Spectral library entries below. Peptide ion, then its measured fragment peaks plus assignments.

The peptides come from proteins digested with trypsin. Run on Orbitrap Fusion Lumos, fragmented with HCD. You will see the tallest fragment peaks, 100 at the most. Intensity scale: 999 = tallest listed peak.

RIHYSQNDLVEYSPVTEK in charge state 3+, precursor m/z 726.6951
169.132	15 (PV-CO internal)
185.163	14
197.127	13 (PV internal)
201.122	19 (VT internal)
216.097	10 (SQ internal)
229.116	27 (DL internal)
249.158	11
258.143	14 (y(2)-H2O)
270.191	29 (b(2))
276.154	24 (y(2))
280.163	16 (PVT-H2O internal)
285.659	12 (b(4)^2)
287.165	13 (y(5)^2)
298.175	17 (PVT internal)
328.683	12
329.174	19 (b(5)^2)
337.688	13
341.107	12
343.159	11 (NDL internal)
358.133	17 (QND internal)
362.133	12
377.201	111 (y(3))
379.254	16 (a(3))
384.198	30 (b(6)-H2O^2)
393.204	49 (b(6)^2)
407.249	125 (b(3))
427.216	19 (PVTE internal)
428.139	15
436.227	18
441.712	15 (b(7)-NH3^2)
445.166	28 (SQND internal)
450.225	67 (b(7)^2)
490.221	17
496.237	11
498.732	26 (b(8)-H2O^2)
499.226	122 (b(8)-NH3^2)
500.279	10
507.738	999 (b(8)^2)
514.248	10
541.772	28
542.317	27 (a(4))
550.283	69
555.311	14 (y(5)-H2O)
555.769	14 (b(9)-NH3^2)
556.268	15 (b(9)-NH3^2 M+1)
558.251	12
564.280	146 (b(9)^2)
570.311	99 (b(4))
573.321	220 (y(5))
576.263	13
591.307	17
605.301	15 (b(10)-NH3^2)
608.228	26
613.815	33 (b(10)^2)
639.333	18 (b(5)-H2O)
642.342	15 (y(6)-H2O)
657.343	45 (b(5))
659.301	15
660.353	123 (y(6))
677.311	10
678.332	31 (b(11)^2)
678.836	33 (b(11)^2 M+1)
745.284	14
757.408	10 (a(6))
785.400	45 (b(6))
794.880	10
806.353	11
823.415	208 (y(7))
899.445	24 (b(7))
934.446	55 (y(8)-H2O)
952.457	324 (y(8))
997.447	17 (b(8)-NH3)
1014.470	223 (b(8))
1051.526	193 (y(9))
1110.524	13 (b(9)-NH3)
1127.554	92 (b(9))
1164.609	35 (y(10))
1198.623	19 (a(10))
1226.623	27 (b(10))
1279.630	14 (y(11))
1355.663	18 (b(11))
1393.685	17 (y(12))
Confidence: 99%

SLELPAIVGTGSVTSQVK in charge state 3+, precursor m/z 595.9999
147.112	80 (y(1))
159.091	55
169.096	256 (PA internal)
169.133	71
173.127	922 (a(2))
181.096	53
183.148	71 (LP-CO internal)
197.128	69
199.179	373
201.122	405 (b(2))
210.086	112
211.143	61 (LP internal)
212.102	236
215.138	122 (LE-CO internal)
225.122	41 (LE-H2O internal)
226.117	66
227.113	43
227.174	178
228.097	86
228.133	70 (QV internal)
235.107	51
243.133	177 (LE internal)
246.180	61 (y(2))
249.158	93
254.185	74
266.185	53
276.154	71
282.180	472 (LPA internal)
285.154	80
288.202	108
289.121	73
294.180	73
311.170	103
312.173	109
322.175	41
330.164	476 (b(3))
351.201	63
353.253	67
374.238	61 (y(3))
381.248	151 (PAIV internal)
393.212	62
395.264	46 (LPAI internal)
399.241	41
411.222	93 (ELPA internal)
425.256	67
443.248	171 (b(4))
444.742	48 (y(9)-H2O^2)
461.270	206 (y(4))
465.251	106
473.251	78 (y(10)-H2O^2)
481.275	49
482.200	51
482.277	119
500.280	51
506.294	48
518.282	61
524.305	100
531.250	44
550.340	63
562.317	503 (y(5))
567.366	142
578.333	172
583.343	40 (a(6))
586.292	46
593.327	89 (b(6)-H2O)
611.337	316 (b(6))
661.385	168 (y(6))
663.371	168 (y(14)-H2O^2)
672.376	52 (y(14)^2)
688.402	52
696.428	43 (a(7))
706.408	44 (b(7)-H2O)
720.352	53
721.356	84
724.420	241 (b(7))
743.437	125
744.440	172
748.416	251 (y(7))
799.391	72
805.437	533 (y(8))
817.440	88
833.436	57
849.394	56
850.397	133
873.480	57
888.474	40 (y(9)-H2O)
906.483	195 (y(9))
923.467	41
945.493	393 (y(10)-H2O)
947.487	56
962.480	117
963.495	999
966.476	41
980.504	86
1044.561	340 (y(11)-H2O)
1062.572	247 (y(11))
1076.563	76
1157.646	90 (y(12)-H2O)
1175.657	50 (y(12))
1228.680	54 (y(13)-H2O)
Confidence: 99%

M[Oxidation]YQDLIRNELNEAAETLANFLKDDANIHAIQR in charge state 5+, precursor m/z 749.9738
175.118	123 (y(1))
201.086	133 (EA internal)
213.086	180
219.112	255
226.081	147
237.122	420
244.091	343 (QD internal)
265.117	267
283.109	969 (a(2))
303.176	118 (y(2))
311.104	278 (b(2))
312.681	296 (y(5)^2)
315.128	130 (NEA internal)
375.165	123 (b(3)-CH4SO)
400.191	137 (RNE internal)
416.260	349 (y(3))
439.162	215 (b(3))
461.762	242 (y(8)^2)
487.295	789 (y(4))
519.275	191 (y(9)^2)
549.281	122
552.623	132
554.188	171 (b(4))
558.271	140
575.968	202 (y(15)^3)
576.303	400 (y(15)^3 M+1)
576.780	300
577.292	118
590.274	374 (b(9)^2)
613.308	140
613.997	193
618.276	139
624.354	898 (y(5))
640.835	559 (y(11)^2)
647.345	197 (y(17)^3)
667.279	178
676.298	418
676.798	519
690.357	187 (y(18)^3)
697.377	322 (y(12)^2)
697.879	409 (y(12)^2 M+1)
708.369	119
714.039	463 (y(19)^3)
733.969	183
734.170	321
735.835	304
736.336	342
737.172	268 (precursor-CH4SO^5)
737.373	642 (precursor-CH4SO^5 M+1)
737.440	149 (y(6))
737.574	666 (precursor-CH4SO^5 M+2)
737.776	504 (precursor-CH4SO^5 M+3)
737.974	189
738.052	400
741.389	130
743.565	129
746.769	192
746.971	122
764.376	118
768.357	298 (b(12)^2)
770.905	419 (y(13)^2)
771.881	184
772.372	121
780.350	149 (b(6))
780.731	132 (y(21)^3)
804.380	124
807.398	170
818.746	135 (y(22)^3)
819.419	308 (y(14)-NH3^2)
823.919	167
827.672	151
827.930	999 (y(14)^2)
851.478	171 (y(7))
854.935	274 (y(15)-NH3^2)
855.438	348 (y(15)-NH3^2 M+1)
855.689	152
859.938	234
860.693	134
863.449	946 (y(15)^2)
869.443	244
919.990	422 (y(16)^2)
922.515	147 (y(8))
968.510	156
970.514	762 (y(17)^2)
982.525	122
1026.528	213 (y(18)-NH3^2)
1035.037	413 (y(18)^2)
1035.537	589 (y(18)^2 M+1)
1037.543	159 (y(9))
1062.046	118 (y(19)-NH3^2)
1070.549	558 (y(19)^2)
1097.559	280 (y(20)-NH3^2)
1106.073	386 (y(20)^2)
1121.476	120
1152.569	588 (y(10))
1179.537	236 (b(9))
1280.659	269 (y(11))
1292.621	167 (b(10))
1293.621	202 (b(10) M+1)
1393.738	159 (y(12))
Confidence: 99%

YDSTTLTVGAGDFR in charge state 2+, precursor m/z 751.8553
130.049	23
136.075	180 (immonium Y)
147.075	48
171.075	32
175.118	51 (y(1))
181.611	19
185.091	30
187.070	33
187.143	23 (TL-CO internal)
197.127	26 (TL-H2O internal)
199.179	42
204.097	38
207.112	19
215.138	75 (TL internal)
233.091	77
237.122	18
244.091	34 (AGD internal)
247.106	16
249.158	19
251.101	125 (a(2))
254.112	51
261.118	30
268.091	26
272.123	68
279.096	260 (b(2))
286.102	30
298.174	42
305.159	21 (y(2)-NH3)
322.186	683 (y(2))
335.122	21
348.117	84 (b(3)-H2O)
362.132	29
366.128	82 (b(3))
369.139	50
380.143	29
385.206	23
387.149	61
390.161	17
392.181	20
421.169	20
422.154	18
431.154	63
449.165	65 (b(4)-H2O)
468.243	21
475.217	19
482.222	20
486.254	17
494.233	92 (y(4))
500.233	40
505.191	26
514.191	50
529.773	30
532.201	72
548.238	17 (y(5)-NH3)
550.212	70 (b(5)-H2O)
565.269	87 (y(5))
568.223	16 (b(5))
600.267	17
601.278	18
605.265	50 (y(6)-NH3)
615.238	24
622.292	796 (y(6))
627.274	20
633.249	18
645.284	46
663.295	24 (b(6)-H2O)
714.305	21
719.358	17
721.359	475 (y(7))
743.374	25
743.864	18
746.332	29
764.345	29 (b(7)-H2O)
778.378	33
804.396	22 (y(8)-H2O)
822.406	999 (y(8))
860.469	18
863.408	18 (b(8)-H2O)
864.428	30
869.374	31
887.386	24
917.478	31 (y(9)-H2O)
935.490	550 (y(9))
961.508	26
982.458	38
1000.468	49
1018.526	40 (y(10)-H2O)
1032.552	35
1036.536	401 (y(10))
1057.533	23
1058.537	34
1095.545	18
1113.551	28
1137.584	159 (y(11))
1188.596	26
1224.615	221 (y(12))
1242.589	20
1275.638	31
1276.638	32
1339.640	94 (y(13))
Confidence: 99%

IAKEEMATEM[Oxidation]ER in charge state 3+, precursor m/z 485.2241
129.096	54
129.101	579
136.075	99
157.132	249 (a(2))
175.118	274 (y(1))
185.091	53
185.127	164 (b(2))
195.112	52
200.138	229
203.101	90
213.086	90
231.096	131
240.132	75
241.080	49
249.158	75
252.108	47
258.143	56
259.091	121
286.138	56
291.166	56
296.865	48
301.614	47
304.160	190 (y(2))
311.169	67 (AKE-H2O internal)
313.677	413
314.130	129
329.180	111 (AKE internal)
337.679	211
347.814	52
348.129	48
349.195	64
370.170	105
385.169	52
387.196	389 (b(7)^2)
390.132	98 (EEM internal)
415.228	124
424.253	103 (b(4)-H2O)
434.168	57 (y(3)-NH3)
435.194	50
440.211	78
441.188	50
442.229	75
442.264	95 (b(4))
451.195	475 (y(3))
453.194	85
458.221	123 (AKEE internal)
496.239	91
498.227	128
513.263	282
516.239	710 (y(4)-CH4SO)
518.221	90 (KEEM internal)
528.312	86
531.252	52
541.258	72
560.274	70
562.225	101 (y(4)-H2O)
571.305	315 (b(5))
573.258	79
580.236	558 (y(4))
589.261	243
594.266	92
599.277	64
603.272	69 (y(10)-CH4SO^2)
617.285	999 (y(5)-CH4SO)
626.266	160 (y(10)-H2O^2)
626.347	68
629.788	64
635.275	51 (y(10)^2)
635.772	54 (y(10)^2 M+1)
638.792	82 (y(11)-CH4SO^2)
639.303	46
652.803	81
660.295	100
661.783	130 (y(11)-H2O^2)
663.274	81 (y(5)-H2O)
670.310	170
670.790	85 (y(11)^2)
671.295	104 (y(11)^2 M+1)
681.282	884 (y(5))
688.322	634 (y(6)-CH4SO)
702.343	128 (b(6))
734.310	217 (y(6)-H2O)
752.320	431 (y(6))
773.380	85 (b(7))
791.699	44
801.350	134
819.359	145 (y(7)-CH4SO)
865.347	115 (y(7)-H2O)
883.358	116 (y(7))
930.397	74
931.388	47
948.401	163 (y(8)-CH4SO)
994.389	108 (y(8)-H2O)
1012.401	124 (y(8))
1025.852	46
1059.436	160
1077.444	267 (y(9)-CH4SO)
1096.606	50
1123.430	113 (y(9)-H2O)
1141.439	183 (y(9))
Confidence: 99%

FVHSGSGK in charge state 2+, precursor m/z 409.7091
101.085	38
104.028	41
106.339	39
106.584	39
108.369	40
108.782	43
109.012	40
109.719	39
110.067	61
110.071	513 (immonium H)
114.724	38
117.899	44
120.080	999 (immonium F)
123.380	51
129.101	450 (y(1)-H2O)
130.085	279 (y(1)-NH3)
130.296	47
133.548	49
147.112	434 (y(1))
149.685	59
149.686	61
149.697	110
152.643	60
155.977	67
186.122	92 (y(2)-H2O)
200.462	65
204.133	261 (y(2))
218.149	69
219.148	679 (a(2))
225.096	404 (HS internal)
225.470	72
237.134	149 (VH internal)
243.015	59
260.130	65
273.155	100 (y(3)-H2O)
277.636	375 (y(6)-H2O^2)
286.641	883 (y(6)^2)
291.164	137 (y(3))
319.196	92
348.185	270 (y(4))
351.138	100
384.201	119 (b(3))
385.159	69
389.731	67
417.205	131 (y(5)-H2O)
426.171	198
427.273	70
435.217	767 (y(5))
444.181	98
499.259	481
536.256	110
554.265	179 (y(6)-H2O)
572.275	531 (y(6))
582.298	81
597.206	68
600.307	118
643.347	215
653.345	83
Confidence: 99%